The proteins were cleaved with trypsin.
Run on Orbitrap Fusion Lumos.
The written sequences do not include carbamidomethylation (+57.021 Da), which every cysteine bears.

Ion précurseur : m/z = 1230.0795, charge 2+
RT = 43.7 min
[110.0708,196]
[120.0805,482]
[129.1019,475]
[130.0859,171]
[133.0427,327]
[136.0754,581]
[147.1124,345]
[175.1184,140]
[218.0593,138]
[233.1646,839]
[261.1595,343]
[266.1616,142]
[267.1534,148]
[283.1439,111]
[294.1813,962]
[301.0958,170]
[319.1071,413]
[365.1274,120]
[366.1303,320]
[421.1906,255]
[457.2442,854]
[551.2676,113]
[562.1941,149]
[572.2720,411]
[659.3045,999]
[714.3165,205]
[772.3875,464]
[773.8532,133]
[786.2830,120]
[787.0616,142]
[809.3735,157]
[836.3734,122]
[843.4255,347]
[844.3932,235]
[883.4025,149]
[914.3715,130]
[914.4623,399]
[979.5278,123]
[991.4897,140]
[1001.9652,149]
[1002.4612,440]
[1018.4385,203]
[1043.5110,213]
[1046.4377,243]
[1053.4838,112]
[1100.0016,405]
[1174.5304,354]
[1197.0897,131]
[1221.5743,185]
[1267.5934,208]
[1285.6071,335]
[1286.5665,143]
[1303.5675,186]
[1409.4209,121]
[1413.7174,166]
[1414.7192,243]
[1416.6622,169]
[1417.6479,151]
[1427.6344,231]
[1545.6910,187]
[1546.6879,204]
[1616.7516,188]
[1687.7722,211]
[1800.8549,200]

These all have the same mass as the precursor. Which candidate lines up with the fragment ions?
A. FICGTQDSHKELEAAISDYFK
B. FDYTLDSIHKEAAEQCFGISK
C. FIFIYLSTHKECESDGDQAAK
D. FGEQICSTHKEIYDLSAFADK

FICGTQDSHKELEAAISDYFK, listed as A. Compare the matched b and y ions: 24 for A, 1 for B, 3 for C and 2 for D.

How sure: confident
Matched peaks: y1 (147.1124), y2 (294.1813), y3 (457.2442), y4 (572.2720), y5 (659.3045), y6 (772.3875), y7 (843.4255), y8 (914.4623), y9 (1043.5110), y12 (1413.7174), y17(2+) (991.4897), y19(2+) (1100.0016), b2 (261.1595), b3 (421.1906), b9 (1046.4377), b10 (1174.5304), b11 (1303.5675), b12 (1416.6622), b13 (1545.6910), b14 (1616.7516), b15 (1687.7722), b15(2+) (844.3932), b16 (1800.8549), b18(2+) (1001.9652), y1-H2O (129.1019), y1-NH3 (130.0859), b11-NH3 (1286.5665), a2 (233.1646), a9 (1018.4385), parent-NH3(2+) (1221.5743), internal CG (218.0593), internal HK (266.1616), internal CGT-H2O (301.0958), internal CGT (319.1071), internal SDY (366.1303), imm. H (110.0708), imm. F (120.0805), imm. C(cam) (133.0427), imm. Y (136.0754), y12 13C (1414.7192), b13 13C (1546.6879)